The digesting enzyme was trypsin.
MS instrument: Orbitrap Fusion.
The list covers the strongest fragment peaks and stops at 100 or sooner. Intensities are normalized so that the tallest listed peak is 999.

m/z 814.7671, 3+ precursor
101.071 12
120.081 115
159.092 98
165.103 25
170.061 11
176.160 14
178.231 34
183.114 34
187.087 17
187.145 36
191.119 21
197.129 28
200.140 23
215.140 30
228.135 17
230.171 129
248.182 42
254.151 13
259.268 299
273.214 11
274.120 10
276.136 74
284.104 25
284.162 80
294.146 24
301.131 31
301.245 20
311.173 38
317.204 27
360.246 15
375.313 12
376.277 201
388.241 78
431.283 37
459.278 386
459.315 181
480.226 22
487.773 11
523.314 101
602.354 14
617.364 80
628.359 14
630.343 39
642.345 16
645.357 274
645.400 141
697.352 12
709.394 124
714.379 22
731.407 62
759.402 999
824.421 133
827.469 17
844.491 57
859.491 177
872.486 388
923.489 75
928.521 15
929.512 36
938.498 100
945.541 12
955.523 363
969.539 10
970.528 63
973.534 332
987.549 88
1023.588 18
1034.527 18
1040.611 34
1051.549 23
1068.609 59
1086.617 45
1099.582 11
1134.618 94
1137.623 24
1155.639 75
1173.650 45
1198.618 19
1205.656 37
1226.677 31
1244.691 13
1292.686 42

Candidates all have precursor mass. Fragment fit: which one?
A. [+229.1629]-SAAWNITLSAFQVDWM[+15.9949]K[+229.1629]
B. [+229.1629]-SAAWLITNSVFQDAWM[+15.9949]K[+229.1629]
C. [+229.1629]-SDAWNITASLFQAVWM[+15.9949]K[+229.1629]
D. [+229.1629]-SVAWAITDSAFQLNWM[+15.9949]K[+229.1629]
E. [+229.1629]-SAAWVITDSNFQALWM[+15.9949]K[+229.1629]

A, that is, [+229.1629]-SAAWNITLSAFQVDWM[+15.9949]K[+229.1629]. Number of matched b and y ions: 17 for A, 9 for B, 5 for C, 4 for D and 7 for E.

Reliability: 99%
Peak identities:
101.071: imm Q
120.081: imm F
159.092: imm W
187.145: IT-CO internal
197.129: IT-H2O internal
200.140: NI-CO internal
215.140: IT internal
228.135: NI internal
230.171: intact tag
276.136: FQ internal
301.131: WN internal
317.204: b1
360.246: a2
376.277: y1
388.241: b2
431.283: a3
459.278: b3
459.315: y2-CH4SO
523.314: y2
617.364: a4
645.357: b4
709.394: y3
731.407: a5
759.402: b5
824.421: y4
844.491: a6
859.491: y5-CH4SO
872.486: b6
923.489: y5
945.541: a7
955.523: b7-H2O
973.534: b7
987.549: y6-CH4SO
1034.527: y6-NH3
1051.549: y6
1068.609: b8-H2O
1086.617: b8
1134.618: y7-CH4SO
1155.639: b9-H2O
1173.650: b9
1198.618: y7
1205.656: y8-CH4SO
1226.677: b10-H2O
1244.691: b10
1292.686: y9-CH4SO